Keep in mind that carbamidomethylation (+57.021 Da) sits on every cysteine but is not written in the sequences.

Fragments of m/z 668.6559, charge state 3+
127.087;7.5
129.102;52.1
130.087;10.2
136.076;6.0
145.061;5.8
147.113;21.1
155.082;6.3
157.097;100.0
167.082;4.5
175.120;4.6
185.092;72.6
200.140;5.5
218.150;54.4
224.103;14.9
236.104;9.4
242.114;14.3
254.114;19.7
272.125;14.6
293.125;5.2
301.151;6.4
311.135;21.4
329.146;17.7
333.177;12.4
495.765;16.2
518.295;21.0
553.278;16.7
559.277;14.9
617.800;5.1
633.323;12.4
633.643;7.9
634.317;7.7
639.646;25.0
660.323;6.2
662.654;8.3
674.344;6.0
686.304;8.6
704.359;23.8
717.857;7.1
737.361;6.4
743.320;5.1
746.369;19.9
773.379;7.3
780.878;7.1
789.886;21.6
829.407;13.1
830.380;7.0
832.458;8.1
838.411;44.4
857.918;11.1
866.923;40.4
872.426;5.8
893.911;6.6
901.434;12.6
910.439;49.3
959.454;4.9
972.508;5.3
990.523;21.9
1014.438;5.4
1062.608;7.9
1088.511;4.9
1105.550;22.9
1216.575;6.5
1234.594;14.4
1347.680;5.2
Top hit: SPSGPSGSLEN(deam)GTKADGKDAK
How sure: almost certain
Competing matches: nothing close
Modified residues: deamidation on N11
Formula: C81H134N24O35
Monoisotopic mass: 2002.9443 Da
Backbone bonds with an ion: 18 of 20
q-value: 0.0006
Protein: Tripartite motif-containing protein 29 (TRIM29, Q14134)
Order taken from the database: G12-T13, G17-K18
Ion assignments:
y1	147.113
y2	218.150
y3	333.177
y5	518.295
y6	633.323
y7	704.359
y8	832.458
y10	990.523
y10^2	495.765
y11	1105.550
y11^2	553.278
y12	1234.594
y12^2	617.800
y13	1347.680
y13^2	674.344
y14^2	717.857
y15^2	746.369
y16^2	789.886
y17^2	838.411
y18^2	866.923
y19^2	910.439
y20^3	639.646
b2	185.092
b3	272.125
b4	329.146
b11	1014.438
b19^2	893.911
y1-18	129.102
y1-17	130.087
y2-18	200.140
y10-18	972.508
y12-18	1216.575
y15-18^2	737.361
y16-18^2	780.878
y17-18^2	829.407
y18-18^2	857.918
y19-18^2	901.434
b2-18	167.082
b3-18	254.114
b4-18	311.135
a2	157.097
a4	301.151
parent-18^3	662.654
GP-28 internal	127.087
SG internal	145.061
GP internal	155.082
PSG-18 internal	224.103
PSG internal	242.114

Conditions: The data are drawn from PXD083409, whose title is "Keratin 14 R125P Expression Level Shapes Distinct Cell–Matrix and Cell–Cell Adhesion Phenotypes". Sample from Homo sapiens. Experimental condition: material: integrin adhesion complexes from keratinocytes; time: 72 h culture; extract: DTBP-crosslinked integrin adhesion complex isolation, in-gel trypsin digestion. Proteins were subjected to digestion with trypsin. Analysis was carried out on Q Exactive HF.